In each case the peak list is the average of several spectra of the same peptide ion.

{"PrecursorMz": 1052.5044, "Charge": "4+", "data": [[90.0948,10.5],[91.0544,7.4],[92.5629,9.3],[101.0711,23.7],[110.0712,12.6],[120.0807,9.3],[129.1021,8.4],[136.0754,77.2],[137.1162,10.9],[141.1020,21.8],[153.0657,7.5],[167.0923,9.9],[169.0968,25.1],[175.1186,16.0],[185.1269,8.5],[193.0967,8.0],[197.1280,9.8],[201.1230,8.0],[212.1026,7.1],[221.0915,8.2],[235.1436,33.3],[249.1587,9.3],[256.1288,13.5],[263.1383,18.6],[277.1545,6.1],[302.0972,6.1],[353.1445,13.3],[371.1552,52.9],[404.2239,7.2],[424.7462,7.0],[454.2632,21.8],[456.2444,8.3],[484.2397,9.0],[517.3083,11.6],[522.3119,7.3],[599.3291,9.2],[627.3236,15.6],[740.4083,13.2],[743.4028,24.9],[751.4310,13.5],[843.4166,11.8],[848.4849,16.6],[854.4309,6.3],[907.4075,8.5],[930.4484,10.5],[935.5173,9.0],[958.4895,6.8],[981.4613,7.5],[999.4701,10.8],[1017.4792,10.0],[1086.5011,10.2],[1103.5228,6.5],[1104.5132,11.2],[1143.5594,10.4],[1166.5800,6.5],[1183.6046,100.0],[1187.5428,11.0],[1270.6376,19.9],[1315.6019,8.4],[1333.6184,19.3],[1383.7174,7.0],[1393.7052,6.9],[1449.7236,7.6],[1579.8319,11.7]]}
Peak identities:
263.1383,b2 +YV
843.4166,b7
930.4484,b8 +S
1017.4792,b9 +S
1104.5132,b10 +S
1333.6184,b12 +TQ
999.4701,b9-18
1086.5011,b10-18
1187.5428,b11-18
981.4613,b18-18^2
235.1436,a2
256.1288,int(PAS)
302.0972,int(DEG)
371.1552,int(PASD)
484.2397,int(PASDI)
101.0711,Q immonium
110.0712,H immonium
136.0754,Y immonium
Ranking:
#1 YVIGHLC(+57.02)SSSTQPASDIYEDEGILMISPGATNPELTQRG	0.60

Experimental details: The sample is from Escherichia coli. Fragmented by HCD.